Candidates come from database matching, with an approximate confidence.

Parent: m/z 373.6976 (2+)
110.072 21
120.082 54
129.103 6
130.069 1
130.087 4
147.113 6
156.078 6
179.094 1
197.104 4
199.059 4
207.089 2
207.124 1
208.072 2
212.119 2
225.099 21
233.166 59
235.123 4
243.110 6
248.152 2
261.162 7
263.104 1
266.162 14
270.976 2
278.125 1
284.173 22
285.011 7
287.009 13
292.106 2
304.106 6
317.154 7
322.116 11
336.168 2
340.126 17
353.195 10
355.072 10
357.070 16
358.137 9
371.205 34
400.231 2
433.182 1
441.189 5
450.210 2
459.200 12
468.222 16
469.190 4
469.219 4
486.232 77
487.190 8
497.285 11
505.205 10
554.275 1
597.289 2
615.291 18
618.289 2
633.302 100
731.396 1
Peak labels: 147.113 (y1) | 284.173 (y2) | 371.205 (y3) | 486.232 (y4) | 633.302 (y5) | 317.154 (y5^2+) | 261.162 (b2) | 129.103 (y1-18) | 130.087 (y1-17) | 266.162 (y2-18) | 353.195 (y3-18) | 468.222 (y4-18) | 615.291 (y5-18) | 233.166 (a2) | 197.104 (internal SH-28) | 207.089 (internal SH-18) | 225.099 (internal SH) | 263.104 (internal FD) | 322.116 (internal DSH-18) | 340.126 (internal DSH) | 110.072 (immonium H) | 120.082 (immonium F)
Sequence: LFDSHK - secure, 99%
Modified residues: none
Molecular formula: C34H51N9O10
Calculated mass: 745.3759 Da
Precursor mass error: +6.4 ppm
Source protein: Protein-arginine deiminase type-1 (PADI1, Q9ULC6)
Taxon: Homo sapiens
Neutral mass: 745.381 Da
Stretches of unproven order: none

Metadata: Material from Homo sapiens was analysed. Digestion of the proteins employed trypsin. Which fragmentation method? HCD.